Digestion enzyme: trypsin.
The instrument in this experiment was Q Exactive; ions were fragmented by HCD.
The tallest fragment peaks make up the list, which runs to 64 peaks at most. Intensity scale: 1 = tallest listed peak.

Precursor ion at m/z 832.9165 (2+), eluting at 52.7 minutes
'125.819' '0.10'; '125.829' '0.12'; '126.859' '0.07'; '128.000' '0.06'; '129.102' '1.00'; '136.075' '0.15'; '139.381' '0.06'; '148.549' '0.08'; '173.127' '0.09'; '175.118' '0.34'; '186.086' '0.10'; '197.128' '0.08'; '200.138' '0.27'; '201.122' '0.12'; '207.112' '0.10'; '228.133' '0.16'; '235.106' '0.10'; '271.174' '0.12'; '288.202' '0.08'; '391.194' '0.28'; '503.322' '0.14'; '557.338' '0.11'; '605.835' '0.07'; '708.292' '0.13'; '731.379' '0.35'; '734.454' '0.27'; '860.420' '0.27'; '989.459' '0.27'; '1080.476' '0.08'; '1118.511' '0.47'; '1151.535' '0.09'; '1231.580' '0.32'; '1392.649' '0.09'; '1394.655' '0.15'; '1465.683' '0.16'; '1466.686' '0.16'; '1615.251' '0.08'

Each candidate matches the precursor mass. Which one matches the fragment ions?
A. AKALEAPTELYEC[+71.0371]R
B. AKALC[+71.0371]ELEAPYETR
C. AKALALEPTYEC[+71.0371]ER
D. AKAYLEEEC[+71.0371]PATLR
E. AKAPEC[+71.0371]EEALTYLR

D - AKAYLEEEC[+71.0371]PATLR. A count of matched b and y ions gives 5 for A, 5 for B, 5 for C, 12 for D and 6 for E.

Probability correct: 90%
Marked peaks: {"175.118": "y1+ +R", "288.202": "y2+ +L", "557.338": "y5+ +PAT", "731.379": "y6+ +C[+71.0371]", "860.420": "y7+ +E", "989.459": "y8+ +E", "1118.511": "y9+ +E", "1231.580": "y10+ +L", "1394.655": "y11+ +Y", "1465.683": "y12+ +A", "200.138": "b2+ +AK", "271.174": "b3+ +A", "207.112": "int(AY-CO)", "235.106": "int(AY)", "136.075": "Imm-Y", "1466.686": "y12+ 13C"}